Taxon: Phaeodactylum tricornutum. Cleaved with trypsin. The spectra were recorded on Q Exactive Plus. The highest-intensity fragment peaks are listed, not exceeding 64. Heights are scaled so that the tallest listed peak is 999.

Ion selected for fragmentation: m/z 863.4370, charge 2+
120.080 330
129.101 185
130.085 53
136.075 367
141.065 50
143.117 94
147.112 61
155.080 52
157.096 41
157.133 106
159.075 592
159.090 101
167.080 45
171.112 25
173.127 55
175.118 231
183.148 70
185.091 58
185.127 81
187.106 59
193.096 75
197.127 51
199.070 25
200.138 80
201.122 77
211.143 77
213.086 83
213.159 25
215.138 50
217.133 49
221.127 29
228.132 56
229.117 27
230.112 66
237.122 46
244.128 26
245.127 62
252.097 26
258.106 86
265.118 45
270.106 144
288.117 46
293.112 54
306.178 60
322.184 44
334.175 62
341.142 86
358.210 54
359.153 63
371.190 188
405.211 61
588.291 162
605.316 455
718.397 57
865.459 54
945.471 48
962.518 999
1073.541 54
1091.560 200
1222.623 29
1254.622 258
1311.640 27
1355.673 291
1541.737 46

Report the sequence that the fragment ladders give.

The 2+ precursor ion, m/z 863.4370, has neutral mass 1724.859 Da.

Here is the y series, read from the C-terminus and starting from water plus a proton (19.018):
y1 175.118: +156.100 = R
y2 322.184: +147.066 = F
y4 605.316: +283.132 = a gap consistent with P + W
y5 718.397: +113.081 = L/I
y6 865.459: +147.062 = F
y7 962.518: +97.059 = P
y8 1091.560: +129.042 = E
y9 1254.622: +163.062 = Y
y10 1355.673: +101.051 = T
y11 1541.737: +186.064 = E(+57.02)
Going from the last y ion to the whole peptide (MH+): 184.13 = a gap consistent with A + L/I

Beginning at a proton (1.007), read the b ions from the N-terminus:
b2 185.127: +184.120 = a gap consistent with A + L/I
b3 371.190: +186.063 = E(+57.02)

Sequence with mass gaps: {184.120}E(cam)TYEPFL{283.132}FR. I and L are not distinguished.

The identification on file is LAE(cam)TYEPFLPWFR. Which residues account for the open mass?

Gap 184.120 -> LA (184.121)
Gap 283.132 -> PW (283.132)
Peptide mass: 1724.856 Da (calculated).

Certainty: highly likely
Could also be: (cam)-LAETYEPFLPWFR [less likely]
Assigned peaks for the first candidate: 175.118 y1 +R, 322.184 y2 +F, 605.316 y4 +PW, 718.397 y5 +L, 865.459 y6 +F, 962.518 y7 +P, 1091.560 y8 +E, 1254.622 y9 +Y, 1355.673 y10 +T, 1541.737 y11 +E(cam), 185.127 b2 +LA, 371.190 b3 +E(cam), 588.291 y4-NH3, 1073.541 y8-H2O, 157.133 a2, 183.148 LP-CO internal, 211.143 LP internal, 217.133 PF-CO internal, 230.112 AE(cam)-CO internal, 237.122 TY-CO internal, 245.127 PF internal, 258.106 AE(cam) internal, 265.118 TY internal, 270.106 E(cam)T-H2O internal, 288.117 E(cam)T internal, 293.112 YE internal, 341.142 AE(cam)T-H2O internal, 358.210 PFL internal, 359.153 AE(cam)T internal, 120.080 imm. F, 136.075 imm. Y, 159.090 imm. W